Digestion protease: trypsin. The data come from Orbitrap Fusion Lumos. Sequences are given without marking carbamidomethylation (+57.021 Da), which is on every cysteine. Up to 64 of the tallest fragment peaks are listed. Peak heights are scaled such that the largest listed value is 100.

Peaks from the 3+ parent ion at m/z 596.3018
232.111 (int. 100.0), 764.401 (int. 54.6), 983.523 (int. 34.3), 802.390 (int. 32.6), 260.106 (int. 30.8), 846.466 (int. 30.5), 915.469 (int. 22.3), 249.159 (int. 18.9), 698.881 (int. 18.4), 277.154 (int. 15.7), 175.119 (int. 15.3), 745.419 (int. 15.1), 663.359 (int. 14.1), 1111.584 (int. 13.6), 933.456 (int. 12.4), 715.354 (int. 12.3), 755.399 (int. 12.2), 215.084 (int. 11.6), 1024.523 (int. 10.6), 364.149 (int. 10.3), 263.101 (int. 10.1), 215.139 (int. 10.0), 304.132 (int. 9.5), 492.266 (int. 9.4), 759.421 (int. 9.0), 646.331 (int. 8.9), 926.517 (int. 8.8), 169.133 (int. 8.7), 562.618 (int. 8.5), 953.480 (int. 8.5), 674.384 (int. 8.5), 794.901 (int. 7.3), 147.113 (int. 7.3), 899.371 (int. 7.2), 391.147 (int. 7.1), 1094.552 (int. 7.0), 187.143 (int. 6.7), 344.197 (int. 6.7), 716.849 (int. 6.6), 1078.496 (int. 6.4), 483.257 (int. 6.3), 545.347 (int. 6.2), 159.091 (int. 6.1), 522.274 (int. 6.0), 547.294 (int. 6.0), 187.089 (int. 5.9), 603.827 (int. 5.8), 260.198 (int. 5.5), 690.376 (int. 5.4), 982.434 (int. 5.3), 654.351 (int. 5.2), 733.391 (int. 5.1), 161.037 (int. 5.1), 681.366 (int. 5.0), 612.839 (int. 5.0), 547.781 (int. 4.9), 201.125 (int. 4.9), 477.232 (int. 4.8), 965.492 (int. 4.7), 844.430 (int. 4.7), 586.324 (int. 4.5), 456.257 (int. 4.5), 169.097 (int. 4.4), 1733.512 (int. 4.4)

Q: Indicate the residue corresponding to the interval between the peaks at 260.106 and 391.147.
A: For a gap of 131.041, the match is methionine (M), with residue mass 131.040.

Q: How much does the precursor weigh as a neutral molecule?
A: 1785.884 Da, i.e. (m/z − 1.00728) × 3.

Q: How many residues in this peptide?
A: 15 residues in total.

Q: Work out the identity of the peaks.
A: 175.119: y1; 187.143: internal-TL-28; 215.139: internal-TL; 232.111: a2; 260.106: b2; 304.132: internal-MAT; 391.147: b3; 483.257: y8-18^2; 492.266: y8^2; 547.294: y9-18^2; 547.781: y9-17^2; 603.827: y10-18^2; 612.839: y10^2; 654.351: y11-18^2; 663.359: y11^2; 674.384: y5; 698.881: y12^2; 745.419: y6; 755.399: y13-18^2; 764.401: y13^2; 846.466: y7; 983.523: y8; 1094.552: y9-17; 1111.584: y9

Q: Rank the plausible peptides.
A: CVMATLQHTAEEIKR [0.99]

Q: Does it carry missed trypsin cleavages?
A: n = 1; after K14.

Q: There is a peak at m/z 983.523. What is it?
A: Identity of m/z 983.523: y8 - the last 8 residues (HTAEEIKR), charge 1+.

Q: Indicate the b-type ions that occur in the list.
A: b2 and b3.